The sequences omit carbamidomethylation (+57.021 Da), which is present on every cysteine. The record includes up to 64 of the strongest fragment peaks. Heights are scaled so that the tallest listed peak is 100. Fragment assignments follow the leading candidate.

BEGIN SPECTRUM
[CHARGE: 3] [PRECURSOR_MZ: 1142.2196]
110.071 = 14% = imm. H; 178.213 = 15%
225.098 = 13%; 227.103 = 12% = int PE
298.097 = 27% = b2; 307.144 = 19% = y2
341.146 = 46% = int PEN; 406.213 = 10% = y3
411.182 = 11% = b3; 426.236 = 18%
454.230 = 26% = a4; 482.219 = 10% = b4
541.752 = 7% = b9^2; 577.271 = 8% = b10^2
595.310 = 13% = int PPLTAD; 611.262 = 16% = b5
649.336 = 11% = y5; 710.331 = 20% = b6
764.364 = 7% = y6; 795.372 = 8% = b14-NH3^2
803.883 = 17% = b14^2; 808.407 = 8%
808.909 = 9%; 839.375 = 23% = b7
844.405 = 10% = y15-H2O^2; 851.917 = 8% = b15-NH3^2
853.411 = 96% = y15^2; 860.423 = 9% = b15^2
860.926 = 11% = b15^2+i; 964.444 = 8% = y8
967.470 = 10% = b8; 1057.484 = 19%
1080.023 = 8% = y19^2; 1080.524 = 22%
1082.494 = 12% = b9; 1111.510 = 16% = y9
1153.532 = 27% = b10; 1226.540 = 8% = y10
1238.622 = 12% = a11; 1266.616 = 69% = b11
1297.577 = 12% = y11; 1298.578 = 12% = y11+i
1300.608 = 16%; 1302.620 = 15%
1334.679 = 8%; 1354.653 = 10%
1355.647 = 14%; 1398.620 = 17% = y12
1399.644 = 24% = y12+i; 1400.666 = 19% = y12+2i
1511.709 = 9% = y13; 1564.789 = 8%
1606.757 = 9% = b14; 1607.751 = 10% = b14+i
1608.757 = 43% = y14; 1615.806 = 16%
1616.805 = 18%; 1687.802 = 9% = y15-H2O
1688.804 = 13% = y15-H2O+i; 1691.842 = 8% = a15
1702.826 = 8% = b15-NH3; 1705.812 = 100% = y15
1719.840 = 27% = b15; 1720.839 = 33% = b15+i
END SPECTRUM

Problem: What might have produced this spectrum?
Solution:
  HCIAEVEKDAIPENLPPLTADFAEDKDVCK - 99%

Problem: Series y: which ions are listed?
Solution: y2, y3, y5, y6, y8, y9, y10, y11, y12, y13, y14, y15 and y19.

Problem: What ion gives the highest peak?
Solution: The peak at m/z 1705.812 is the ion y15, which here means the last 15 residues (PPLTADFAEDKDVCK), charge 1+.